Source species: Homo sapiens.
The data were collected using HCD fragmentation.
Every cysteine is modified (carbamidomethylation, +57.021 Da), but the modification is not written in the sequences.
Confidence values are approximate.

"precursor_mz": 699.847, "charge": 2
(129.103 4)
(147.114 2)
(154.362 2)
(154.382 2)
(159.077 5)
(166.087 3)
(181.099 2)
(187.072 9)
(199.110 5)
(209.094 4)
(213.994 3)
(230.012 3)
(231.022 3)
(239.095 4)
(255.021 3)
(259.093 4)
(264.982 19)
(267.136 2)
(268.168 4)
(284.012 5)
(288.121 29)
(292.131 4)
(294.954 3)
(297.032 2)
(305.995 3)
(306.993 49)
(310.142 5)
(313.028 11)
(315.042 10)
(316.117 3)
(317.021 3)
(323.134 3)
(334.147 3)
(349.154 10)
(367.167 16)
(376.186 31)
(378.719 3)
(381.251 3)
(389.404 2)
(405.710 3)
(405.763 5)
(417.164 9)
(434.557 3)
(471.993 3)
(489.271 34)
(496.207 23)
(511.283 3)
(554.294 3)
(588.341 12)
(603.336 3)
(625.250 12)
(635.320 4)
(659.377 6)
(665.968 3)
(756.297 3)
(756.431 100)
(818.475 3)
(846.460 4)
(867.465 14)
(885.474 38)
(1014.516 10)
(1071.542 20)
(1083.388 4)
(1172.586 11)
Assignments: 147.114 -> y1, 376.186 -> y4, 489.271 -> y5, 588.341 -> y6, 659.377 -> y7, 756.431 -> y8, 378.719 -> y8^2+, 885.474 -> y9, 1014.516 -> y10, 1071.542 -> y11, 1172.586 -> y12, 635.320 -> y13^2+, 129.103 -> y1-18, 867.465 -> y9-18, 209.094 -> b2-18, 310.142 -> b3-18, 367.167 -> b4-18, 496.207 -> b5-18, 625.250 -> b6-18, 199.110 -> a2, 159.077 -> internal-TG, 187.072 -> internal-GE, 259.093 -> internal-EE, 268.168 -> internal-PAV, 288.121 -> internal-TGE, 316.117 -> internal-GEE, 381.251 -> internal-PAVL, 417.164 -> internal-TGEE
Top candidate: EPTGEEPAVLGGDK (0.99)
Modifications: none; Calculated mass: 1397.6674 Da; Intensity explained: 68%; Backbone bonds with an ion: 11 of 13; Protein: DNA oxidative demethylase ALKBH2 (ALKBH2, Q6NS38); Location: 21-34; Order taken from the database: G11-D13